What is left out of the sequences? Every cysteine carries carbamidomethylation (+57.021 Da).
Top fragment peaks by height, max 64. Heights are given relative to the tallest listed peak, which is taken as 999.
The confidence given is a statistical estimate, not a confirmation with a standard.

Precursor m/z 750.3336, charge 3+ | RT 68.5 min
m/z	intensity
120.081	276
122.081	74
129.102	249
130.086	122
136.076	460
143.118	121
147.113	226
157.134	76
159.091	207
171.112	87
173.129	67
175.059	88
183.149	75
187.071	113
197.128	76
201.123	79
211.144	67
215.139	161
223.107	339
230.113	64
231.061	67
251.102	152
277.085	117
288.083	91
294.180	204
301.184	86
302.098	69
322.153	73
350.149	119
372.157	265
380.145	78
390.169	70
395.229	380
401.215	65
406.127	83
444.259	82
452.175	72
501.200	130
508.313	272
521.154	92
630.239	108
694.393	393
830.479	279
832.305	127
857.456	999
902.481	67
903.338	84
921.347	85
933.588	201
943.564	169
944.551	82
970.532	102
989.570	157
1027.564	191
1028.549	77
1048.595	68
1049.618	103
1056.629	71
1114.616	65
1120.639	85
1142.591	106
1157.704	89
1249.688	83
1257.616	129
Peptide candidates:
* EIM[Oxidation]EEDSAADDGIYWLTFK: 0.99
Theoretical neutral mass: 2247.9882 Da
Mass error: -4.1 ppm
Peak identities: 857.46 -> y6; 136.08 -> Y immonium; 694.39 -> y5; 395.23 -> y3; 120.08 -> F immonium; 508.31 -> y4; 372.16 -> b3-H2O; 129.10 -> y1-H2O; 147.11 -> y1; 159.09 -> W immonium; 294.18 -> y2; 1027.56 -> y8; 215.14 -> a2; 501.20 -> b4-H2O; 1257.62 -> y10; 832.31 -> b7-H2O; 130.09 -> y1-NH3; 143.12 -> internal-GI-CO; 350.15 -> internal-YW; 277.09 -> internal-M[Oxidation]E; 187.07 -> internal-AD; 630.24 -> b5-H2O; 1142.59 -> y9; 970.53 -> y7; 521.15 -> internal-M[Oxidation]EED; 288.08 -> internal-DDG; 171.11 -> internal-GI; 921.35 -> b8; 903.34 -> b8-H2O; 406.13 -> internal-M[Oxidation]EE; 322.15 -> internal-YW-CO; 390.17 -> b3; 302.10 -> internal-ADD; 231.06 -> internal-DD; 230.11 -> internal-SAA

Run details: The digestion used trypsin. Fragmentation | HCD.